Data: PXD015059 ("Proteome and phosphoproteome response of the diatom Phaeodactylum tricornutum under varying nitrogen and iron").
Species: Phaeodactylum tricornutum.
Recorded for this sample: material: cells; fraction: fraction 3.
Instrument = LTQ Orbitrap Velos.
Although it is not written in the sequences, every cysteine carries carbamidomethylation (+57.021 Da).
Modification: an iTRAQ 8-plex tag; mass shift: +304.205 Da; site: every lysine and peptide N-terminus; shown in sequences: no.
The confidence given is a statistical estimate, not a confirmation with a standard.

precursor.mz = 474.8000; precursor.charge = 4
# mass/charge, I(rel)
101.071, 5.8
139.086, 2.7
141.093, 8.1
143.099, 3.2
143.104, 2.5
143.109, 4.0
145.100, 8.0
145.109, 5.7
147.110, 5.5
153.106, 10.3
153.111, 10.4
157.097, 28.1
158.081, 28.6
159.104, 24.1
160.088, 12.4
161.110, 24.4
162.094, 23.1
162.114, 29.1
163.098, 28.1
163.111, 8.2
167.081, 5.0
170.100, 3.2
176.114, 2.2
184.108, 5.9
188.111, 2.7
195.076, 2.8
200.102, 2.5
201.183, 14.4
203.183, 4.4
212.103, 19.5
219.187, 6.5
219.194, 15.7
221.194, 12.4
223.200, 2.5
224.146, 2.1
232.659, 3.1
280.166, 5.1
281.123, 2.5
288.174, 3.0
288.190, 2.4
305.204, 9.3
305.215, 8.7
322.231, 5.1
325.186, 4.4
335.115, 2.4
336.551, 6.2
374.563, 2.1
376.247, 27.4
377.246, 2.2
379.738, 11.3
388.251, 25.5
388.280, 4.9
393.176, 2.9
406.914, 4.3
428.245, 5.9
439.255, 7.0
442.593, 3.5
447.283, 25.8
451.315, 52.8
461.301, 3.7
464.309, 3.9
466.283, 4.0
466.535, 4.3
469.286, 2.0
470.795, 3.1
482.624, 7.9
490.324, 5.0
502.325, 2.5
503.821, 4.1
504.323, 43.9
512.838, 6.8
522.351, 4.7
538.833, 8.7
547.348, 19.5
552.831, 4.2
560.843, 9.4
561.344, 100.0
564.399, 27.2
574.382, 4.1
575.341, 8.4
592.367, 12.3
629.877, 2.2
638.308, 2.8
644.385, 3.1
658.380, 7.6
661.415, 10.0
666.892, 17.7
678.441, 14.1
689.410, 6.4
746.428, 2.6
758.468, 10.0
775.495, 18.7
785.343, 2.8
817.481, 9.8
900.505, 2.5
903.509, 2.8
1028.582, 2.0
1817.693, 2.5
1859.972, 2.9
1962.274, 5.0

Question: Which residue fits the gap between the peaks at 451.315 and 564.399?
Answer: The difference is 113.084, which corresponds to leucine or isoleucine (L/I), residue mass 113.084.

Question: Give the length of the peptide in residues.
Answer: A total of 9 residues.

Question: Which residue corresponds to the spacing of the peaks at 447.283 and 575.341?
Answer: The match is glutamine (Q): gap 128.058, residue mass 128.059.

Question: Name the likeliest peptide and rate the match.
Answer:
- AAQKNPNIK - 0.99

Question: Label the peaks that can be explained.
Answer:
561.34	b5++
451.32	y1
504.32	b4++
376.25	b1
564.40	y2
447.28	b2
388.25	y4++
547.35	a3
212.10	internal NP
775.50	y4
666.89	b7++
678.44	y3
379.74	y4-NH3++
758.47	y4-NH3
661.42	y6++
305.22	cleaved tag
575.34	b3
658.38	b7-NH3++
184.11	internal NP-CO
101.07	Imm-Q
325.19	internal PNI
552.83	b5-NH3++
200.10	internal AQ
377.25	b1 M+1

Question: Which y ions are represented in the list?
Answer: y1, y2, y3, y4 and y6.